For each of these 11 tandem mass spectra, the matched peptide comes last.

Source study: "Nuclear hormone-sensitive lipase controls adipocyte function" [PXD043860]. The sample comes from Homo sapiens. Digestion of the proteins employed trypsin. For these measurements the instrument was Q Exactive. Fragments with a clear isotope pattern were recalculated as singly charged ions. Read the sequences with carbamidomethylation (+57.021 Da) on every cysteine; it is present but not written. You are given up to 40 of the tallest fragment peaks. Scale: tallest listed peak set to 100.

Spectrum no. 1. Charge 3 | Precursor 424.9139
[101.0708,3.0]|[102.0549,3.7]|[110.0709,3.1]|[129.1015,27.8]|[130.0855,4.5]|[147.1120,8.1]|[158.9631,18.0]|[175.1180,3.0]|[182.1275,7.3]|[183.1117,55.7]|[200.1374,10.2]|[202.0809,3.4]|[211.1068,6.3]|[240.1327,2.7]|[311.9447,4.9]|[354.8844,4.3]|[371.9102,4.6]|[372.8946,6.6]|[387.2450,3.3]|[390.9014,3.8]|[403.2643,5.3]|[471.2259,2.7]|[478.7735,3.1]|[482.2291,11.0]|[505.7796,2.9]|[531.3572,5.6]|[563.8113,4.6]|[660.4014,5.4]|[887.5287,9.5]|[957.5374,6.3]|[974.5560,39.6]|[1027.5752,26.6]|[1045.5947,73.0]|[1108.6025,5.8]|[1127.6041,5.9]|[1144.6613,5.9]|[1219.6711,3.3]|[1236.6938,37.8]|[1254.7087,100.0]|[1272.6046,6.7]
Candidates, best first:
1. QVASNLEKKQK	very high, 99%
Explained peaks: a(1) = 101.0708 | E immonium = 102.0549 | y(1)-18 = 129.1015 | y(1)-17 = 130.0855 | y(1) = 147.1120 | a(2) = 200.1374 | SN internal = 202.0809 | b(2)-17 = 211.1068 | y(6)^2+ = 387.2450 | y(3) = 403.2643 | y(8)-18^2+ = 478.7735 | b(5)-18 = 482.2291 | y(4) = 531.3572 | b(10)^2+ = 563.8113 | y(5) = 660.4014 | y(7) = 887.5287 | y(8)-17 = 957.5374 | y(8) = 974.5560 | y(9)-18 = 1027.5752 | y(9) = 1045.5947 | b(10)-18 = 1108.6025 | y(10) = 1144.6613

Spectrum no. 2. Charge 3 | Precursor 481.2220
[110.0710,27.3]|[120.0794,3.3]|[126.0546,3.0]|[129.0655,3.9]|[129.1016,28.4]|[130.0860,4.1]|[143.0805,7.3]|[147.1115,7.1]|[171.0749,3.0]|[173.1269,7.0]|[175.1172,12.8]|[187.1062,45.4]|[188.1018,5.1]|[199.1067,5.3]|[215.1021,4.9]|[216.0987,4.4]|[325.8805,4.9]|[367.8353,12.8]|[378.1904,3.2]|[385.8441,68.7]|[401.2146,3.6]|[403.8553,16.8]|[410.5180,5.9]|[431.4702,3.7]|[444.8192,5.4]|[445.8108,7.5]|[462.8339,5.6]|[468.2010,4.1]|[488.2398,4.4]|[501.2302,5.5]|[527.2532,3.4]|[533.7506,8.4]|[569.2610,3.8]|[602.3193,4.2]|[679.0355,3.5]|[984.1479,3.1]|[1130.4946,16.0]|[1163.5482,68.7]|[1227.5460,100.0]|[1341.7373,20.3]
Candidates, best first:
1. DVPEEQEHM(+15.99)RR	high, 90%
Explained peaks: H immonium = 110.0710 | y(1) = 175.1172 | a(2) = 187.1062 | b(2) = 215.1021 | y(7)^2+ = 501.2302 | y(8) = 1130.4946 | y(9)-64 = 1163.5482 | y(9) = 1227.5460

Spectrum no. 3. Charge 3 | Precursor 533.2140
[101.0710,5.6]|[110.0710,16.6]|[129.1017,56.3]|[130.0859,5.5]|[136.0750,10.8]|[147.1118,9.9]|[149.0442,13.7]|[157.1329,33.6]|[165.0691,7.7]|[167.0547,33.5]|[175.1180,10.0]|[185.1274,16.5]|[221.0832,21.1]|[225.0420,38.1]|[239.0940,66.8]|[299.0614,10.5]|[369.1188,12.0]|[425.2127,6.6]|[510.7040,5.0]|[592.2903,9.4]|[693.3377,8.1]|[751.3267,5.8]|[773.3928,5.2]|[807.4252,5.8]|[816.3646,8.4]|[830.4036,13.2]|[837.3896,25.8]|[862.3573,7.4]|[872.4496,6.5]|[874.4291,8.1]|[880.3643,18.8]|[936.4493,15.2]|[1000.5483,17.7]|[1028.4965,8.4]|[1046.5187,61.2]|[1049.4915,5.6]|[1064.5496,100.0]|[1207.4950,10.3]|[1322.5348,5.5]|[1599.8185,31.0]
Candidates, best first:
1. M(+15.99)QDYNKDDM(+15.99)SYR	high, 90%
Explained peaks: Q immonium = 101.0710 | Y immonium = 136.0750 | y(1) = 175.1180 | y(3) = 425.2127 | y(9) = 1207.4950 | y(10) = 1322.5348

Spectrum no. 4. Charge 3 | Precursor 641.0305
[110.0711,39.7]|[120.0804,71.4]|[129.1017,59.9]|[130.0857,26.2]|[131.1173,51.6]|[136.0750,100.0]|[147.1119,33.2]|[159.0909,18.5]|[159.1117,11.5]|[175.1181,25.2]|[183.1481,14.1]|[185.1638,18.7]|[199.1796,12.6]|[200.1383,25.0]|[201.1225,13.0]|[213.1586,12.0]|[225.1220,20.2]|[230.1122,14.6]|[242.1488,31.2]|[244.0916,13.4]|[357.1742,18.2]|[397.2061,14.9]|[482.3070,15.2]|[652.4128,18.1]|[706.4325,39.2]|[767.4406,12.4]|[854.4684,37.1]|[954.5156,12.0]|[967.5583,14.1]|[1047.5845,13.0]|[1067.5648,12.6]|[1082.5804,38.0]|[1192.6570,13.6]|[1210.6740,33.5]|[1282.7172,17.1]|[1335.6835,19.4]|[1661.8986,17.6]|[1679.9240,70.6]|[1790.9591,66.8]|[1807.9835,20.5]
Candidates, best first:
1. LQNEILKDLSDGIHVVK	very high, 99%
Explained peaks: H immonium = 110.0711 | y(1)-18 = 129.1017 | y(1)-17 = 130.0857 | y(1) = 147.1119 | LS internal = 201.1225 | b(2)-17 = 225.1220 | b(2) = 242.1488 | NE internal = 244.0916 | NEI internal = 357.1742 | y(4) = 482.3070 | y(6) = 652.4128 | y(7) = 767.4406 | y(8) = 854.4684 | b(8) = 954.5156 | y(9) = 967.5583 | y(10) = 1082.5804 | y(11)-18 = 1192.6570 | y(11) = 1210.6740 | y(15) = 1679.9240 | y(16)-17 = 1790.9591 | y(16) = 1807.9835

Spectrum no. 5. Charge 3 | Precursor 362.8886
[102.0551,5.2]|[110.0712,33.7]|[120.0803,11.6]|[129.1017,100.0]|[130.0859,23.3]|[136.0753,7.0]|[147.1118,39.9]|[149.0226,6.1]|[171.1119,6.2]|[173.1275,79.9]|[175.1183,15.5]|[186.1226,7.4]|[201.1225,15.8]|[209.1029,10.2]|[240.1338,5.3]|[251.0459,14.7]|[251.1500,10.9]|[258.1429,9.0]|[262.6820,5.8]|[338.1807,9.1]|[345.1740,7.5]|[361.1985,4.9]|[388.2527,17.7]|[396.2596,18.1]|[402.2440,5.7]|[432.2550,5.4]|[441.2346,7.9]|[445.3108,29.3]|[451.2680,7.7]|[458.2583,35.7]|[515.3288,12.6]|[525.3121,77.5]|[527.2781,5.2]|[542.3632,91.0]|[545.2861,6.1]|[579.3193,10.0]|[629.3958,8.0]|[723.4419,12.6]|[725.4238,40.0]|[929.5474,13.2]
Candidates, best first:
1. KESLSPGKLK	very high, 99%
Explained peaks: E immonium = 102.0551 | y(1)-18 = 129.1017 | y(1)-17 = 130.0859 | y(1) = 147.1118 | b(2)-18 = 240.1338 | b(2) = 258.1429 | b(3) = 345.1740 | PGKL internal = 396.2596 | b(4)-17 = 441.2346 | y(4) = 445.3108 | b(4) = 458.2583 | b(5)-18 = 527.2781 | y(5) = 542.3632 | b(5) = 545.2861 | y(6) = 629.3958

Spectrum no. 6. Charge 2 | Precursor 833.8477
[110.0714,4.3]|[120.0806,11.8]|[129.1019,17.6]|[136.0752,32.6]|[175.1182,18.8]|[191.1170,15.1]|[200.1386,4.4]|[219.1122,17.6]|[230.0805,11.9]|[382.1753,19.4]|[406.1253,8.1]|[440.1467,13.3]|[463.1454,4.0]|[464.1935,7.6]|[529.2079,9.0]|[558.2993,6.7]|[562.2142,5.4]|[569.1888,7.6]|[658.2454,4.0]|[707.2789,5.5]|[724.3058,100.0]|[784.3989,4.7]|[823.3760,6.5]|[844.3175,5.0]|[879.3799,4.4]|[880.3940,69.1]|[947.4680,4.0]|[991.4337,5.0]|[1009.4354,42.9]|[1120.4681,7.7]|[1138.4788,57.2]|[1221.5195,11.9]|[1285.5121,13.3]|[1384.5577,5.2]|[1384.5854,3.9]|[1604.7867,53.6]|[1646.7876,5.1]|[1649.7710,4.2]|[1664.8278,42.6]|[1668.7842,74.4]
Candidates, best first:
1. AFYM(+15.99)EEGVPYCER	very high, 99%
Explained peaks: F immonium = 120.0806 | Y immonium = 136.0752 | y(1) = 175.1182 | a(2) = 191.1170 | b(2) = 219.1122 | b(3) = 382.1753 | M(+15.99)EE internal = 406.1253 | YM(+15.99)E internal = 440.1467 | M(+15.99)EEG internal = 463.1454 | y(3) = 464.1935 | b(4) = 529.2079 | YM(+15.99)EE internal = 569.1888 | b(5) = 658.2454 | y(5)-17 = 707.2789 | y(5) = 724.3058 | y(6) = 823.3760 | b(7) = 844.3175 | b(8)-64 = 879.3799 | y(7) = 880.3940 | y(8)-18 = 991.4337 | y(8) = 1009.4354 | y(9)-18 = 1120.4681 | y(9) = 1138.4788 | y(10)-64 = 1221.5195 | y(10) = 1285.5121 | y(11)-64 = 1384.5854

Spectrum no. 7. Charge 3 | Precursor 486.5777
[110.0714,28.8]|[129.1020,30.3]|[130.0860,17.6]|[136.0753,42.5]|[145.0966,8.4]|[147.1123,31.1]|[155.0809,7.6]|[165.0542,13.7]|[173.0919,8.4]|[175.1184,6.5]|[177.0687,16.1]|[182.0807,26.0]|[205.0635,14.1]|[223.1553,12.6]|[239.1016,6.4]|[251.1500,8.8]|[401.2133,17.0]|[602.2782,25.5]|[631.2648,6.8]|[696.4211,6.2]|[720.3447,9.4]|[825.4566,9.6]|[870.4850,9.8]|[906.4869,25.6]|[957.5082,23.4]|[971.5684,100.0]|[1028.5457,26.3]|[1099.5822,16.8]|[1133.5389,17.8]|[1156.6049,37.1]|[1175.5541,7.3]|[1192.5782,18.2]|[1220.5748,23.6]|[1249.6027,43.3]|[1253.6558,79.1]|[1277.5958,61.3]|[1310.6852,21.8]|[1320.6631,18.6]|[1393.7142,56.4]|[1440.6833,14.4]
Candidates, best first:
1. M(+15.99)GPGAASGGERPNLK	very high, 99%
Explained peaks: y(1)-18 = 129.1020 | y(1)-17 = 130.0860 | y(1) = 147.1123 | a(2) = 177.0687 | b(2) = 205.0635 | y(8) = 870.4850 | y(9) = 957.5082 | y(10) = 1028.5457 | y(11) = 1099.5822 | y(12) = 1156.6049 | y(13) = 1253.6558 | y(14) = 1310.6852

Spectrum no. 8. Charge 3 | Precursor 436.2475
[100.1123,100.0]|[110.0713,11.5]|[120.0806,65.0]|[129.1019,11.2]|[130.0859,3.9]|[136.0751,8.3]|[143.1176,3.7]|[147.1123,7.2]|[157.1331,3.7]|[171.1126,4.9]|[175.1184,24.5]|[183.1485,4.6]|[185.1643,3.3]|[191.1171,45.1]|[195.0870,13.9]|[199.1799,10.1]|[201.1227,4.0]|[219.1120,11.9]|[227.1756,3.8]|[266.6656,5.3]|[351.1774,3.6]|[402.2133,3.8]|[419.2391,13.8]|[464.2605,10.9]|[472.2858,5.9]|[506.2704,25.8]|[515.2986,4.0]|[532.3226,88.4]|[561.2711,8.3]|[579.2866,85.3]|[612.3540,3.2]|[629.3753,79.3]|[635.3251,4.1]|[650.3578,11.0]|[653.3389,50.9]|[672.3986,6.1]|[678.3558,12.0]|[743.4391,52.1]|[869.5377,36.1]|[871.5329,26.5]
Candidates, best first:
1. HGVGLDVPPIFR	very high, 98%
Explained peaks: H immonium = 110.0713 | F immonium = 120.0806 | GL-28 internal = 143.1176 | GL internal = 171.1126 | y(1) = 175.1184 | b(2) = 195.0870 | y(4)^2+ = 266.6656 | b(4) = 351.1774 | b(5) = 464.2605 | y(4)-17 = 515.2986 | y(4) = 532.3226 | b(6)-18 = 561.2711 | b(6) = 579.2866 | y(5)-17 = 612.3540 | y(5) = 629.3753 | a(7) = 650.3578 | b(7) = 678.3558

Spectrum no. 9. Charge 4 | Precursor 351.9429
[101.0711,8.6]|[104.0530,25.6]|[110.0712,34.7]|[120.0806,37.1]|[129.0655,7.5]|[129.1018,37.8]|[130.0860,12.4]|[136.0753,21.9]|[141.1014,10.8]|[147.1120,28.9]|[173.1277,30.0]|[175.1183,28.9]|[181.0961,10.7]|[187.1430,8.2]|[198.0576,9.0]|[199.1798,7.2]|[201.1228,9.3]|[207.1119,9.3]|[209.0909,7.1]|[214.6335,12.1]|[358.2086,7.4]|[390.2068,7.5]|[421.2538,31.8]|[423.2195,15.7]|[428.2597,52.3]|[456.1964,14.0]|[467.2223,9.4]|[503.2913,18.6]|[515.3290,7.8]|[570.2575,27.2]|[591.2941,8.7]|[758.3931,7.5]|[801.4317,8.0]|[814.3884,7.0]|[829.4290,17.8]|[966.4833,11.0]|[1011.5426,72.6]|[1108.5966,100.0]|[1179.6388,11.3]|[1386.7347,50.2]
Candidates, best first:
1. QPAPPREAHFVR	very high, 99%
Explained peaks: a(1) = 101.0711 | H immonium = 110.0712 | F immonium = 120.0806 | y(1) = 175.1183 | b(2)-17 = 209.0909 | y(3) = 421.2538 | PREAH internal = 591.2941 | y(6) = 758.3931 | b(8)-18 = 829.4290 | b(9)-18 = 966.4833 | y(8) = 1011.5426 | y(9) = 1108.5966 | y(10) = 1179.6388

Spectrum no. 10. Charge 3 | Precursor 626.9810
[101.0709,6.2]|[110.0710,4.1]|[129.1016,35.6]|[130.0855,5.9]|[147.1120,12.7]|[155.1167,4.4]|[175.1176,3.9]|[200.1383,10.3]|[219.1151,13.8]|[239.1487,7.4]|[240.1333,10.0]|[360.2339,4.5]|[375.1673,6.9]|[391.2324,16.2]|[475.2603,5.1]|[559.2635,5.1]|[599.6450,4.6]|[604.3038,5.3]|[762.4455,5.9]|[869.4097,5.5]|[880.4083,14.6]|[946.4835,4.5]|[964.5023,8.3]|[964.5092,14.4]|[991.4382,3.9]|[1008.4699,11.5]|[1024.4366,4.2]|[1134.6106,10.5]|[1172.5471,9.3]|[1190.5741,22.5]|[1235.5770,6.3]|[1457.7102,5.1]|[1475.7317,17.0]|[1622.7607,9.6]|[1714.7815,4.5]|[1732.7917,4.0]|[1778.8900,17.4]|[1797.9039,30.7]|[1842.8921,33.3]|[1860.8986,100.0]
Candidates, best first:
1. QKM(+15.99)PEDGLSDDKKPFK	high, 90%
Explained peaks: a(1) = 101.0709 | y(1)-18 = 129.1016 | y(1)-17 = 130.0855 | y(1) = 147.1120 | b(2)-18 = 239.1487 | b(2)-17 = 240.1333 | y(3) = 391.2324 | y(6) = 762.4455 | y(8) = 964.5092 | y(10) = 1134.6106 | y(13)-18 = 1457.7102 | y(13) = 1475.7317 | y(14) = 1622.7607

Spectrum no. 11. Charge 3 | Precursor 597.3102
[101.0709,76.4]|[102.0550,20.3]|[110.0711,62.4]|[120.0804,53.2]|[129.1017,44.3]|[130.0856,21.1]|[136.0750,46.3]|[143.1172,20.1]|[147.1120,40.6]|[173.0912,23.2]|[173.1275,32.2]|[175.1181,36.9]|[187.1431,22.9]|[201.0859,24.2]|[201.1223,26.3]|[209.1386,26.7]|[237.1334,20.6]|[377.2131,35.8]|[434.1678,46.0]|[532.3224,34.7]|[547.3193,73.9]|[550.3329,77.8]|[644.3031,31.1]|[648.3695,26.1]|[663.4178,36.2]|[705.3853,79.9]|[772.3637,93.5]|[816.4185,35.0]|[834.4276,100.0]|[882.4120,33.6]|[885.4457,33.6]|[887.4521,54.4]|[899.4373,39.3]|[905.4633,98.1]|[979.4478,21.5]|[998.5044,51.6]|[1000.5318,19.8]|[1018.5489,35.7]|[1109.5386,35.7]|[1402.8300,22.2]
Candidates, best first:
1. ASM(+15.99)QPIQIAEGTGITTR	very high, 99%
Explained peaks: Q immonium = 101.0709 | E immonium = 102.0550 | AE-28 internal = 173.0912 | y(1) = 175.1181 | AE internal = 201.0859 | y(3) = 377.2131 | b(4) = 434.1678 | y(5) = 547.3193 | b(6) = 644.3031 | y(6) = 648.3695 | y(7) = 705.3853 | b(7) = 772.3637 | y(15)^2+ = 816.4185 | y(8) = 834.4276 | b(8) = 885.4457 | y(9)-18 = 887.4521 | y(9) = 905.4633 | y(10)-18 = 1000.5318 | y(10) = 1018.5489